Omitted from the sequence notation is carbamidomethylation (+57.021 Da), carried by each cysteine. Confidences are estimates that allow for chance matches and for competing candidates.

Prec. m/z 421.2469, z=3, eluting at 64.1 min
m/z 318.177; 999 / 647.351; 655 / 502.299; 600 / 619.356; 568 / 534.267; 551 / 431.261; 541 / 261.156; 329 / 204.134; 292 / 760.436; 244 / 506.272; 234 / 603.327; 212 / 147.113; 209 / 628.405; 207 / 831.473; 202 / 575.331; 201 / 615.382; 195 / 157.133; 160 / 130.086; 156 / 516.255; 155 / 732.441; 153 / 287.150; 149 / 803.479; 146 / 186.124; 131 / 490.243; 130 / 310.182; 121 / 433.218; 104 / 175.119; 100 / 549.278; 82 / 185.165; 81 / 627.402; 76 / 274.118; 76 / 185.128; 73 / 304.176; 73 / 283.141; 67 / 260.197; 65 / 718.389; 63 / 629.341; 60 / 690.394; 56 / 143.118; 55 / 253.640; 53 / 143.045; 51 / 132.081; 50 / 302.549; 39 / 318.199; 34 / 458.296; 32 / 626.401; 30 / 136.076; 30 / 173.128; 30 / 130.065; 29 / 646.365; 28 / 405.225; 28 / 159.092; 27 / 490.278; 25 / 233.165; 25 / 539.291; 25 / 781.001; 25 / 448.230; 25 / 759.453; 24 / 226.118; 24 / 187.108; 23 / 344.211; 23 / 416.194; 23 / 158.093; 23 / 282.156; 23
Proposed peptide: FRETILALGGGK
Confidence: high
Mods: none
Molecular formula: C57H96N16O16
Error: -0.1 ppm
Explained intensity: 76%
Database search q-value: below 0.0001
Protein match: oligopeptidase A (KK1_012667, A0A151THA9)
Location: 818-829
Observed mass: 1260.719 Da
Residues whose order the peaks leave open: F1-R2
Matched peaks: {"y(1)-NH3": 130.086, "y(1)": 147.113, "int(LA-CO)": 157.133, "int(LA)": 185.128, "y(2)-H2O": 186.124, "y(2)-NH3": 187.108, "y(2)": 204.134, "y(3)": 261.156, "b(2)-NH3": 287.150, "b(2)": 304.176, "y(4)": 318.177, "a(3)": 405.225, "b(3)-NH3": 416.194, "y(5)": 431.261, "b(3)": 433.218, "y(6)": 502.299, "a(4)": 506.272, "b(4)-H2O": 516.255, "b(4)": 534.267, "y(7)": 615.382, "a(5)": 619.356, "b(5)-H2O": 629.341, "b(5)": 647.351, "a(6)": 732.441, "b(6)": 760.436, "a(7)": 803.479, "b(7)": 831.473}

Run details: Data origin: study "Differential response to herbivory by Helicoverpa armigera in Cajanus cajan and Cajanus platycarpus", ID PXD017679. Material from Cajanus cajan was analysed. The sample: material: leaf. Proteins were digested with trypsin. Which instrument? Q Exactive HF.